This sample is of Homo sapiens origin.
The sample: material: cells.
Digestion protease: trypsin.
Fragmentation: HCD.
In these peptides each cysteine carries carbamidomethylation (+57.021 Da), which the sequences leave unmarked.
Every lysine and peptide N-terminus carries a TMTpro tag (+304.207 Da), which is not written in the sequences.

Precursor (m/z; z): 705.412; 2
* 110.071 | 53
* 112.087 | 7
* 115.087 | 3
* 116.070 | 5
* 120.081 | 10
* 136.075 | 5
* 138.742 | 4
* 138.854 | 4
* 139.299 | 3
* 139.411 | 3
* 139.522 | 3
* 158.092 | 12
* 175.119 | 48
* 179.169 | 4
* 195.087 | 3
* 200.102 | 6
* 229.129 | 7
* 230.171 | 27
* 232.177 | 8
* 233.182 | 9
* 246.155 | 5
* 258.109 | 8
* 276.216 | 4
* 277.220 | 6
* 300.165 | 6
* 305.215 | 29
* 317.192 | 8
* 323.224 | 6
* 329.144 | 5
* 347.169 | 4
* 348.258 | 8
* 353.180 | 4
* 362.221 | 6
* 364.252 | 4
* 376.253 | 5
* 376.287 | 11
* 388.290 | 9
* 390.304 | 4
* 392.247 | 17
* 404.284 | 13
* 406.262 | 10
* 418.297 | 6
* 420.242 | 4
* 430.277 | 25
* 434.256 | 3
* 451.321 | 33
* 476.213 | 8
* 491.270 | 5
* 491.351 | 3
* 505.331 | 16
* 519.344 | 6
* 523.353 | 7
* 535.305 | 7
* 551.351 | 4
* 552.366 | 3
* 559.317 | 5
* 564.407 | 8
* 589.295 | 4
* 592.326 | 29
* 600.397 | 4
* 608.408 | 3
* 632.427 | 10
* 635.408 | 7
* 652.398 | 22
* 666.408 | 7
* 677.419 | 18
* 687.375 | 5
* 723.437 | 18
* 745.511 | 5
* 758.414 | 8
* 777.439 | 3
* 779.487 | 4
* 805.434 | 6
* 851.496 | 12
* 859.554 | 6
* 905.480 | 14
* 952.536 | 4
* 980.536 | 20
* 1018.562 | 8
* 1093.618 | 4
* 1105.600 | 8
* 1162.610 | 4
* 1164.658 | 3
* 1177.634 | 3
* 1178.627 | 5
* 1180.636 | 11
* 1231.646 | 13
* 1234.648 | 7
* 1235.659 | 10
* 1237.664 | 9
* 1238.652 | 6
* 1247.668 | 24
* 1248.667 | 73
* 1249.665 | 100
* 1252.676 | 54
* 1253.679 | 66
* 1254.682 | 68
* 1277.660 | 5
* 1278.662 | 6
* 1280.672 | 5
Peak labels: 112.087 immonium R-NH3, 120.081 immonium F, 158.092 y1-NH3+, 175.119 y1+, 229.129 y2-NH3+, 246.155 y2+, 300.165 y3-NH3+, 305.215 cleaved tag, 317.192 y3+, 329.144 internal-AQE, 347.169 internal-FAQ, 364.252 a1+, 392.247 b1+, 430.277 y4+, 476.213 internal-FAQE, 505.331 b2+, 559.317 y5+, 652.398 b3+, 687.375 y6+, 723.437 b4+, 758.414 y7+, 851.496 b5+, 905.480 y8+, 952.536 a6+, 980.536 b6+, 1018.562 y9+, 1093.618 b7+, 1164.658 b8+
Assignment: SIFAQEIAAR
Confidence: fairly high
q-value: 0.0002; From protein: RNA polymerase II-associated protein 1 (RPAP1, Q9BWH6); Residues: 150-159; Protein's organism: Homo sapiens; Stretches of unproven order: none